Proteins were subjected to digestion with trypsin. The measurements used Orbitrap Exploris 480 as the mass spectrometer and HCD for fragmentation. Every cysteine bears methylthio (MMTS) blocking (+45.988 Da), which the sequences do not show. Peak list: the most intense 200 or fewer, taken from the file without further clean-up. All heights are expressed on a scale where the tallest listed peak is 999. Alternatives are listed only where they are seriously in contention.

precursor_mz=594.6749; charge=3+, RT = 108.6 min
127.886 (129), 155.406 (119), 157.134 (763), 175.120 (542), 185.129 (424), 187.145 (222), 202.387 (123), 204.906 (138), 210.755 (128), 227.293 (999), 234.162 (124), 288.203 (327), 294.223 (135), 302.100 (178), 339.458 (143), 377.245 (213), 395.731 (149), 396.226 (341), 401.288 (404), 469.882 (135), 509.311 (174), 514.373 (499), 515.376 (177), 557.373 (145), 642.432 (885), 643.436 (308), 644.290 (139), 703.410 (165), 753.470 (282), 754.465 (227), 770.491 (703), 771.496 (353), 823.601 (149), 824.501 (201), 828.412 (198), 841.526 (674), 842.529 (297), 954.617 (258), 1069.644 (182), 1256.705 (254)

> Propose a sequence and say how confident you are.
AIQTIDADIAQQLLLR [secure, 99%]

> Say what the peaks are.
[(642.432, "y5"), (157.134, "a2"), (770.491, "y6"), (841.526, "y7"), (175.120, "y1"), (514.373, "y4"), (185.129, "b2"), (401.288, "y3"), (771.496, "y6 M+1"), (396.226, "b4-H2O"), (288.203, "y2"), (643.436, "y5 M+1"), (842.529, "y7 M+1"), (753.470, "y6-NH3"), (954.617, "y8"), (824.501, "y7-NH3"), (828.412, "b8"), (1069.644, "y9"), (302.100, "internal-DAD"), (515.376, "y4 M+1"), (509.311, "b5-H2O")]

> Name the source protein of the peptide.
Transcription regulator (NOT1, F4HVV6), residues 1464 to 1479; number of other genes with the same peptide: 4.